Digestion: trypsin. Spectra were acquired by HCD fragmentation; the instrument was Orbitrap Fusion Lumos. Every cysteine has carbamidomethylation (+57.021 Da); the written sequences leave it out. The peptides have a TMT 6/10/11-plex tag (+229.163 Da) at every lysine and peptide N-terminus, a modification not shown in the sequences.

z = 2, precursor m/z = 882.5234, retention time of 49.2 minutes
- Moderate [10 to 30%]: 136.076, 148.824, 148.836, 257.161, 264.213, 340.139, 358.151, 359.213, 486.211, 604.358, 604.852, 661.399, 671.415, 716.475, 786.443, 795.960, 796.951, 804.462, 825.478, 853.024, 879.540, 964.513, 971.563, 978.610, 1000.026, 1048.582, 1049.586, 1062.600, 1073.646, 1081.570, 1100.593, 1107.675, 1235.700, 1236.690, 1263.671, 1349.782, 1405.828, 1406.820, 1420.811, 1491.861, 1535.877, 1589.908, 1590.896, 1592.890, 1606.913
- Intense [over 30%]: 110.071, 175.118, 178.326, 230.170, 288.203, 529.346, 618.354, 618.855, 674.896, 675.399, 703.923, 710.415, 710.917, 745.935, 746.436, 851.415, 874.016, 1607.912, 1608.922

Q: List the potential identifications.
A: EKYVQELAAVR [0.99]

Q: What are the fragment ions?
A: imm. Y = 136.076; y1 = 175.118; tag ion = 230.170; y2-NH3 = 257.161; b1 = 359.213; y5 = 529.346; b6^2 = 618.354; b6^2+i = 618.855; b7^2 = 674.896; b8^2 = 710.415; b8^2+i = 710.917; b2 = 716.475; b9^2 = 745.935; y7 = 786.443; precursor-NH3^2 = 874.016; b3 = 879.540; b4 = 978.610; y9 = 1048.582; b6 = 1235.700; y10 = 1405.828; y10+i = 1406.820; b10 = 1589.908

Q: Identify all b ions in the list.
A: b1, b2, b3, b4, b6, b7, b8, b9 and b10.